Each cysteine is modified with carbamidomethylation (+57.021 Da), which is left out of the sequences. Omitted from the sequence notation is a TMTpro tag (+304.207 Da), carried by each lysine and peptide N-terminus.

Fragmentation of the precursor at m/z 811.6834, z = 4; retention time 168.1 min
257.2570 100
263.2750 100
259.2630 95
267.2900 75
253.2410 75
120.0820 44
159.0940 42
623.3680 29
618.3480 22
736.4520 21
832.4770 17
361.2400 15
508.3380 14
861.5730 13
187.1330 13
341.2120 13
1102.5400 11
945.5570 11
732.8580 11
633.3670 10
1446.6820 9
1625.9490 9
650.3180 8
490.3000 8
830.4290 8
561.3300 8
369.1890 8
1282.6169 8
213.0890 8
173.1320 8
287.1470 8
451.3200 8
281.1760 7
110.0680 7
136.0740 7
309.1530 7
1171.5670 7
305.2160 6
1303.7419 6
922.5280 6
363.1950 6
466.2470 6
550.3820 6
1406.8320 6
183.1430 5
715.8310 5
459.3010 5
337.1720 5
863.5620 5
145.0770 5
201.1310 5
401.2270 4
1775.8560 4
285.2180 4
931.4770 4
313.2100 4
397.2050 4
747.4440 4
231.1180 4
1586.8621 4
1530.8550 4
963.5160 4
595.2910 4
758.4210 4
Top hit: ANAGPDTNGSQFFVTLAPTQWLDGK
Confidence: fairly high
Not ruled out: none
Modified residues: only the fixed ones; Formula: C134[13C]14H225N33[15N]4O44; Calculated mass: 3242.6857 Da; Precursor error: +5.8 ppm; Bond coverage: 11 of 24; Protein: Peptidyl-prolyl cis-trans isomerase (Ppil1, G3HKD0); Protein positions: 101-125; Measured neutral mass: 3242.704 Da; Cleavage: one end was not made by the enzyme
Fragment ions:
257.2570 100 [?]
263.2750 100 [?]
259.2630 95 [?]
267.2900 75 [?]
253.2410 75 [?]
120.0820 44 [Imm-F]
159.0940 42 [Imm-W]
623.3680 29 [y3]
618.3480 22 [b4]
736.4520 21 [y4]
832.4770 17 [?]
361.2400 15 [?]
508.3380 14 [y2]
861.5730 13 [?]
187.1330 13 [?]
341.2120 13 [?]
1102.5400 11 [b9]
945.5570 11 [?]
732.8580 11 [?]
633.3670 10 [?]
1446.6820 9 [b12-H2O]
1625.9490 9 [?]
650.3180 8 [?]
490.3000 8 [b2]
830.4290 8 [b6]
561.3300 8 [b3]
369.1890 8 [?]
1282.6169 8 [?]
213.0890 8 [?]
173.1320 8 [?]
287.1470 8 [?]
451.3200 8 [y1]
281.1760 7 [?]
110.0680 7 [?]
136.0740 7 [?]
309.1530 7 [?]
1171.5670 7 [b10-H2O]
305.2160 6 [cleaved tag]
1303.7419 6 [?]
922.5280 6 [y5]
363.1950 6 [?]
466.2470 6 [?]
550.3820 6 [?]
1406.8320 6 [?]
183.1430 5 [?]
715.8310 5 [?]
459.3010 5 [?]
337.1720 5 [?]
863.5620 5 [?]
145.0770 5 [?]
201.1310 5 [?]
401.2270 4 [?]
1775.8560 4 [?]
285.2180 4 [?]
931.4770 4 [b7]
313.2100 4 [?]
397.2050 4 [?]
747.4440 4 [?]
231.1180 4 [?]
1586.8621 4 [?]
1530.8550 4 [?]
963.5160 4 [?]
595.2910 4 [?]
758.4210 4 [y11-H2O^2+]

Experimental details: The sample is from Cricetulus griseus. The sample: run type: fraction series; strain: CHO-K1 GS; material: cells; extract: tryptic peptides, high pH reversed-phase fraction; fraction: fraction 4. Protein cleavage by trypsin. Instrument for these spectra: timsTOF Pro.